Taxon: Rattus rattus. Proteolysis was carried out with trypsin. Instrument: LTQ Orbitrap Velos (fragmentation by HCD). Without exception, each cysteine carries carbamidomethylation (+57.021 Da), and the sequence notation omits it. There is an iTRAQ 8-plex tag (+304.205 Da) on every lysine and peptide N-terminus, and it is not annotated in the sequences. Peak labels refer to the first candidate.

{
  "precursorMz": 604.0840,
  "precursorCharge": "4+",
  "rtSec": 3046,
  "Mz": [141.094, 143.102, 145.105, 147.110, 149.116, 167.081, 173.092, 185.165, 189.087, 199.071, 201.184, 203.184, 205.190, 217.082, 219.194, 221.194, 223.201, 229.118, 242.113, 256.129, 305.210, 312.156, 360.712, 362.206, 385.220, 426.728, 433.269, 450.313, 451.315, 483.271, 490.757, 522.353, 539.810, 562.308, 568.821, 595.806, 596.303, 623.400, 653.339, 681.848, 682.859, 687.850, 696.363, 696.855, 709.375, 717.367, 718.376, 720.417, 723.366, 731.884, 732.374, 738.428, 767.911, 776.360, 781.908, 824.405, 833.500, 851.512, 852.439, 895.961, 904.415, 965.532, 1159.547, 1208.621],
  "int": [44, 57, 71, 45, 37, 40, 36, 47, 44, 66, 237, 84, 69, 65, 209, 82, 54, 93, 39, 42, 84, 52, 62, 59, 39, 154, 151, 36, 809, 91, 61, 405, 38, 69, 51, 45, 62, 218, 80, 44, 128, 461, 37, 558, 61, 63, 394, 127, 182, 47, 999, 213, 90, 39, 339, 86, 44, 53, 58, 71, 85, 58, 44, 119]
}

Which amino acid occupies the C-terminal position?
Lysine, i.e. K.

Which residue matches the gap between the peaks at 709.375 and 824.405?
The match is aspartate (D): gap 115.030, residue mass 115.027.

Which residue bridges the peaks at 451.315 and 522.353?
The step is 71.038; alanine (A) has residue mass 71.037 and matches it.

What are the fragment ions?
451.315 → y1
522.353 → y2
623.400 → y3
738.428 → y4
851.512 → y5
433.269 → b1
562.308 → b2
709.375 → b3
824.405 → b4
490.757 → b5++
1208.621 → b7
653.339 → b8++
696.855 → b9++
732.374 → b10++
781.908 → b11++
895.961 → b13++
720.417 → y4-H2O
360.712 → y4-H2O++
833.500 → y5-H2O
595.806 → b7-H2O++
596.303 → b7-NH3++
687.850 → b9-H2O++
723.366 → b10-H2O++
173.092 → int TA
189.087 → int DT-CO
199.071 → int DT-H2O
217.082 → int DT
229.118 → int LD
256.129 → int PSA
385.220 → int DRL
305.210 → intact tag

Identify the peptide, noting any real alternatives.
QEFDRLDPSAVLDTAK
Certainty: 0.99